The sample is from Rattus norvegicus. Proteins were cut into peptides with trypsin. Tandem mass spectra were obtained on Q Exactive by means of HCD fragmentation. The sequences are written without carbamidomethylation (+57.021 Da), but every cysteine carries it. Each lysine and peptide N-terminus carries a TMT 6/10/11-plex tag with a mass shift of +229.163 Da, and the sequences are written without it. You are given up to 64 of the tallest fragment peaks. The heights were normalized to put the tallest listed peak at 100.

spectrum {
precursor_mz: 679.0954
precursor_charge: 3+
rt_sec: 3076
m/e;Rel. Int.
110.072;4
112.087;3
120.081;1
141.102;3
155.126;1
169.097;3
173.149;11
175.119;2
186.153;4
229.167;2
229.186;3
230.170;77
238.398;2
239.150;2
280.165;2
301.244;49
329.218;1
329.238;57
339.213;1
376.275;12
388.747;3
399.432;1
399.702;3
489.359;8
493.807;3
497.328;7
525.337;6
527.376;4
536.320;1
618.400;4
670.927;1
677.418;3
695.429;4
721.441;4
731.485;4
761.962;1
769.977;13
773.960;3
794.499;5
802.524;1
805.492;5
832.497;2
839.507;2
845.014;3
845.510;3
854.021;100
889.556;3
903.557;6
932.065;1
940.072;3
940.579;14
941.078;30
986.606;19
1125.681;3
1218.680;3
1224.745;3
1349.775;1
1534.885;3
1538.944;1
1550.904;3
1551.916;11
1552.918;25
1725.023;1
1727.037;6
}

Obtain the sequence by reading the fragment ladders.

The precursor at m/z 679.0954, charge 3+, has a neutral mass of 2034.264 Da.

y series, read from the C-terminus, starting from water plus a proton (19.018):
y1 376.275: +357.257 = K(+229.16)
y2 489.359: +113.084 = L/I
y3 618.400: +129.041 = E
y4 731.485: +113.085 = L/I
y5 802.524: +71.039 = A
y6 889.556: +87.032 = S
y7 986.606: +97.050 = P
y 1538.944: +552.338 = a stretch of undetermined residues
Last y -> MH+ (whole peptide): 496.33 = a stretch of undetermined residues

Beginning at a proton (1.007), read the b ions from the N-terminus:
b1 329.238: +328.231 = V with the terminal +229.16
b3 497.328: +168.090 = perhaps A + P (order unknown)
b5 695.429: +198.101 = perhaps P + T (order unknown)
b6 794.499: +99.070 = V

The complement of y 986.606 lies 255.17 from b 794.499: perhaps R + V (order unknown)

Result: V[gap 168.090][gap 198.101]V[gap 255.17]PSALELK, incomplete where a mass is shown. Any L could be I.

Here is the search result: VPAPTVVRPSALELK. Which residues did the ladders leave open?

168.090 = PA (calculated 168.090)
198.101 = PT (calculated 198.100)
255.17 = VR (calculated 255.170)
Calculated mass 2034.261 Da; observed 2034.264 Da.

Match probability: 0.99
Peak identities:
m/z 854.021: y14^2
m/z 230.170: whole tag
m/z 329.238: b1
m/z 301.244: a1
m/z 986.606: y7
m/z 769.977: y12^2
m/z 376.275: y1
m/z 489.359: y2
m/z 497.328: b3
m/z 525.337: b8^2
m/z 805.492: y13^2
m/z 794.499: b6
m/z 695.429: b5
m/z 618.400: y3
m/z 731.485: y4
m/z 773.960: b13^2
m/z 845.510: y14-17^2
m/z 141.102: internal-PA-28
m/z 1125.681: y8-17
m/z 845.014: y14-18^2
m/z 1224.745: y9-17
m/z 677.418: b5-18
m/z 493.807: y7^2
m/z 169.097: internal-PA
m/z 889.556: y6
m/z 112.087: immonium R-17
m/z 670.927: y10^2
m/z 802.524: y5
m/z 1538.944: y12